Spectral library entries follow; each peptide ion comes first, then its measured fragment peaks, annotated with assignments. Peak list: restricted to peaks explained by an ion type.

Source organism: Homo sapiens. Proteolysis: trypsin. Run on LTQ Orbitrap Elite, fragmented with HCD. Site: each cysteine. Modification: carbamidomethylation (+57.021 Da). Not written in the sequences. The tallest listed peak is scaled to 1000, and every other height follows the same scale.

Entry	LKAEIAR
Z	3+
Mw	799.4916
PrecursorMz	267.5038
m/z,abundance,Annotation
158.092,137,y1-NH3
173.092,53,AE-CO internal
175.118,464,y1
200.139,77,KA internal
201.087,73,AE internal
225.160,20,b2-NH3
229.129,180,y2-NH3
242.185,59,b2
246.155,1000,y2
295.215,19,b3-H2O
313.222,57,b3
329.182,42,KAE internal
335.205,46,y6-H2O(2+)
335.697,129,y6-NH3(2+)
344.210,150,y6(2+)
359.239,281,y3
414.270,46,a4
424.250,18,b4-H2O
442.266,22,b4
470.267,113,y4-H2O
488.281,326,y4
541.311,87,y5-H2O
559.319,666,y5
P(correct): 0.99